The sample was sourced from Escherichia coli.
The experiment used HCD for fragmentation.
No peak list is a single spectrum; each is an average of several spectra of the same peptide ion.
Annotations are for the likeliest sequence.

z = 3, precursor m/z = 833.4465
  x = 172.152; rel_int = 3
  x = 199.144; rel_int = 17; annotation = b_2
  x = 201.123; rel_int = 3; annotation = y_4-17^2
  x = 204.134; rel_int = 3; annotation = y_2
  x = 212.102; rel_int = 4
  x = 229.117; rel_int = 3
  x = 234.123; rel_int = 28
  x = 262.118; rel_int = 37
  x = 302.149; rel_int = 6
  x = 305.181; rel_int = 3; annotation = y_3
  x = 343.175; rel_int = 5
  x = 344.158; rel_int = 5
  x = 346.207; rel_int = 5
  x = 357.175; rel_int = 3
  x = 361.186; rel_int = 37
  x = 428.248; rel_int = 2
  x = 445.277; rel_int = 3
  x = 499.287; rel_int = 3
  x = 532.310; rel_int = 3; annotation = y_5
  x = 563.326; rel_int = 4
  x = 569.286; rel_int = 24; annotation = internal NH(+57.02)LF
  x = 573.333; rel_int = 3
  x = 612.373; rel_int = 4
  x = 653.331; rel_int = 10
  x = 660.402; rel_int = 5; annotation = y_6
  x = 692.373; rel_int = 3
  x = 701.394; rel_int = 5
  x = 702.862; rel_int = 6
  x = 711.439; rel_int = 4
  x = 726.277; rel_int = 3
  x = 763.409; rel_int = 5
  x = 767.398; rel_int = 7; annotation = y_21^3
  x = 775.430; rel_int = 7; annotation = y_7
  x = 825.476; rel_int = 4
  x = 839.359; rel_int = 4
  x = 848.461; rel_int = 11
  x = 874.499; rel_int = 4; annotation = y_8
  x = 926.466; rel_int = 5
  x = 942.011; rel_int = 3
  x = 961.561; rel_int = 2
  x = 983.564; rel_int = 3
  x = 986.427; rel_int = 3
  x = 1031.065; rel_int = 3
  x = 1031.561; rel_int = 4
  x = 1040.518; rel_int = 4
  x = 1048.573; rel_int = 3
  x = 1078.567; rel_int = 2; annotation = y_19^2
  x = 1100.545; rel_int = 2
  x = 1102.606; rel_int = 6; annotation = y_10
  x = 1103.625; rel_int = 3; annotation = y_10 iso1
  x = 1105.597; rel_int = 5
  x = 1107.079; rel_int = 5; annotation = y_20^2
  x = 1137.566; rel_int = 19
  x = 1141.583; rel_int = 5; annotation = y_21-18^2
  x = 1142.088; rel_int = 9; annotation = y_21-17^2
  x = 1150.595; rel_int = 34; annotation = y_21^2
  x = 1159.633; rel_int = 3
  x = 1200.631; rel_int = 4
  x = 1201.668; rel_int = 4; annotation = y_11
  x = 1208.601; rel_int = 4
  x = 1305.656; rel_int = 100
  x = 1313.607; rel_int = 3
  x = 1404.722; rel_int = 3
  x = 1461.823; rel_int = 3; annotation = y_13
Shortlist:
1. VVSGGTDNH(+57.02)LFLVDLVDKNLTGK (prob. 95%)
2. VVSGGTD(+57.02)NHLFLVDLVDKNLTGK (prob. 5%)
Chemical formula: C110H180N30O36
Matched intensity: 28%
Protein match: Serine hydroxymethyltransferase (glyA, P0A825)
Order not shown by the fragments: G5-L10, F11-L12, D14-L15, N19-L20, G22-K23